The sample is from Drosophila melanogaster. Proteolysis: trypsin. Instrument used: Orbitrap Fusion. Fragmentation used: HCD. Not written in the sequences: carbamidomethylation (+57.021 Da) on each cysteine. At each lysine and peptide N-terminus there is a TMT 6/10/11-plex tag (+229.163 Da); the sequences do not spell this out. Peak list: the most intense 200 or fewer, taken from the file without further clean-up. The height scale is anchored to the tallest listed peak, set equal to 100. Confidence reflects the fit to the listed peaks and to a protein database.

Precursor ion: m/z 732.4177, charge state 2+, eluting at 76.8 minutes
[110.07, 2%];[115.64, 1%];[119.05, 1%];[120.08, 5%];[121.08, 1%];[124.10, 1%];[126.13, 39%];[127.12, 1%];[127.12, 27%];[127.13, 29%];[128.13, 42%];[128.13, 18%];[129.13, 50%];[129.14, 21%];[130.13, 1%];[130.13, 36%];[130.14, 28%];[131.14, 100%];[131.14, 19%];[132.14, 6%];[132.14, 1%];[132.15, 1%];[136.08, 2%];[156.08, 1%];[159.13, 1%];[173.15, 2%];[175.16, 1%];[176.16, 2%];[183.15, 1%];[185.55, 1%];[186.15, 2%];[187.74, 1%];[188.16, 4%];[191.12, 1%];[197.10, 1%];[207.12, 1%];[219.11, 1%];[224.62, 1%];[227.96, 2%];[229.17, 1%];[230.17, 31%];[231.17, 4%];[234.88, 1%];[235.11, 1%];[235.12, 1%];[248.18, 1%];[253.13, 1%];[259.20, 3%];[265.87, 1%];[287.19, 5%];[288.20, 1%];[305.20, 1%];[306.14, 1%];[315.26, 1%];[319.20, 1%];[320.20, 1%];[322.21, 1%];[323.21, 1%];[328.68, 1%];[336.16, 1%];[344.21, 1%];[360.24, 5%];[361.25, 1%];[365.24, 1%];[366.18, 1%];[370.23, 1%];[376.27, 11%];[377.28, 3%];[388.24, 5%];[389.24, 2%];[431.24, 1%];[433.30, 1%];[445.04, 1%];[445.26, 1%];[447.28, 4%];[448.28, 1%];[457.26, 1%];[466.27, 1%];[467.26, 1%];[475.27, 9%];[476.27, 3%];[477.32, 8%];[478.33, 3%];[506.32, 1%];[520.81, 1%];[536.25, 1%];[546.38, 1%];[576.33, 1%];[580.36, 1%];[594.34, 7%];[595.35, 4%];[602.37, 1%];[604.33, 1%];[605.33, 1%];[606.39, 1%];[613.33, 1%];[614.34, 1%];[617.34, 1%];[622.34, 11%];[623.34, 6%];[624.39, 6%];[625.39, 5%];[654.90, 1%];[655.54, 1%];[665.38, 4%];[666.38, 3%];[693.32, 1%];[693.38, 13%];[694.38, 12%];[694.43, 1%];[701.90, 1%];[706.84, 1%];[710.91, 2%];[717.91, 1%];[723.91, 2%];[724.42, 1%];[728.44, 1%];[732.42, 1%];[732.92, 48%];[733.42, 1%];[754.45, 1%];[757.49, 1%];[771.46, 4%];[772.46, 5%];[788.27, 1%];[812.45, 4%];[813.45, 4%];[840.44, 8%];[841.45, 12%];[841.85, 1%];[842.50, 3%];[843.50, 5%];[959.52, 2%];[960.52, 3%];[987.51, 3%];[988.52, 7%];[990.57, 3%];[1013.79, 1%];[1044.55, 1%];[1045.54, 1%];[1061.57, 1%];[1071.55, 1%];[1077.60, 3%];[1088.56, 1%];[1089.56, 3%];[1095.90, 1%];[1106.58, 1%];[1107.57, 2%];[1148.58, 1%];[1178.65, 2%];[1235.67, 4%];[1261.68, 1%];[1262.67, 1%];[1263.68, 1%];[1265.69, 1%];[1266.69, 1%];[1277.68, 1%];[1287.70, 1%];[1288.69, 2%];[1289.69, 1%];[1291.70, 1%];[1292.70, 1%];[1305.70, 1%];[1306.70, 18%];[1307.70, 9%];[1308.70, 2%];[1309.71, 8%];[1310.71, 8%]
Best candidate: GTSFAFFTK (high)
Formula: C65[13C]8H108N12[15N]2O17 | Intensity explained: 74% | Cleavages seen: 8 of 8
Fragment matches:
376.27 y1
477.32 y2
624.39 y3
771.46 y4
842.50 y5
287.19 b1
388.24 b2
475.27 b3
622.34 b4
693.38 b5
840.44 b6
987.51 b7
1088.56 b8
370.23 b2-H2O
457.26 b3-H2O
604.33 b4-H2O
259.20 a1
360.24 a2
447.28 a3
594.34 a4
665.38 a5
812.45 a6
959.52 a7
732.42 precursor^2+
306.14 int. SFA
336.16 int. TSF
366.18 int. FAF
120.08 F immonium
230.17 tag ion
126.13 reporter ion
127.12 reporter ion
127.12 reporter ion
127.13 reporter ion
128.13 reporter ion
128.13 reporter ion
129.13 reporter ion
129.14 reporter ion
130.13 reporter ion
130.13 reporter ion
130.14 reporter ion
131.14 reporter ion
131.14 reporter ion
121.08 F immonium iso1
132.14 reporter ion iso1
132.15 reporter ion iso1
231.17 tag ion iso1
288.20 b1 iso1
361.25 a2 iso1
377.28 y1 iso1
389.24 b2 iso1
448.28 a3 iso1
476.27 b3 iso1
478.33 y2 iso1
595.35 a4 iso1
623.34 b4 iso1
625.39 y3 iso1
666.38 a5 iso1
694.38 b5 iso1
813.45 a6 iso1